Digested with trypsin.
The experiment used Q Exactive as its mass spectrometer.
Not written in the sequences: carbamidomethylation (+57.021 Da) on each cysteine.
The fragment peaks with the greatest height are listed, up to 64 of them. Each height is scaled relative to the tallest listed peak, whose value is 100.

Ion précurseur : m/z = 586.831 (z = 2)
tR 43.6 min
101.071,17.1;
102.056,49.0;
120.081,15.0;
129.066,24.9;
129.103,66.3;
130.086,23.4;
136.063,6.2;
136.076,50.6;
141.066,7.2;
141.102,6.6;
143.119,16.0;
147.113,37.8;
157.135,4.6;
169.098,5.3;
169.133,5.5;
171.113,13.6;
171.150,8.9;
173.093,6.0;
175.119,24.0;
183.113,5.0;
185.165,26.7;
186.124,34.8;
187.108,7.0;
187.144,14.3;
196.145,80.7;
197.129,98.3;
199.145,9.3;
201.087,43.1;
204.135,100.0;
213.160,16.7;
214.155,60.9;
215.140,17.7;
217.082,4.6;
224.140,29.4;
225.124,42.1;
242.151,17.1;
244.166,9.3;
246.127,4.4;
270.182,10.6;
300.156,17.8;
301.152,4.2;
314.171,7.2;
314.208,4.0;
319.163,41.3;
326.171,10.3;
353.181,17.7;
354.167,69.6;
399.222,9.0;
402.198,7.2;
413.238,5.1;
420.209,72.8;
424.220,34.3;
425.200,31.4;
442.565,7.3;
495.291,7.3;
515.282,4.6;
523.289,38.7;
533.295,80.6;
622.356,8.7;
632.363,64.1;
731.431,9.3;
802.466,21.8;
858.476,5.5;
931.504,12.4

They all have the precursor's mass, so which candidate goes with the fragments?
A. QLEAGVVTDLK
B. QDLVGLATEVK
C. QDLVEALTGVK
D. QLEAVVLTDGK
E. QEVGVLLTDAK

Answer: D
Number of matched b and y ions: 5 for A, 1 for B, 1 for C, 10 for D and 1 for E.

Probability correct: 99%
Annotated peaks: 147.113 = y1, 204.135 = y2, 319.163 = y3, 420.209 = y4, 533.295 = y5, 632.363 = y6, 731.431 = y7, 802.466 = y8, 931.504 = y9, 242.151 = b2, 129.103 = y1-H2O, 130.086 = y1-NH3, 186.124 = y2-H2O, 187.108 = y2-NH3, 301.152 = y3-H2O, 402.198 = y4-H2O, 515.282 = y5-H2O, 224.140 = b2-H2O, 225.124 = b2-NH3, 353.181 = b3-H2O, 354.167 = b3-NH3, 424.220 = b4-H2O, 425.200 = b4-NH3, 523.289 = b5-H2O, 622.356 = b6-H2O, 101.071 = a1, 214.155 = a2, 143.119 = int AV-CO, 171.113 = int AV, 171.150 = int VV-CO, 173.093 = int EA-CO, 185.165 = int VL-CO, 187.144 = int LT-CO, 197.129 = int LT-H2O, 199.145 = int VV, 201.087 = int EA, 213.160 = int VL, 215.140 = int LT, 217.082 = int TD, 270.182 = int AVV, 300.156 = int EAV, 314.171 = int LEA, 314.208 = int VLT, 399.222 = int EAVV, 413.238 = int LEAV, 102.056 = imm E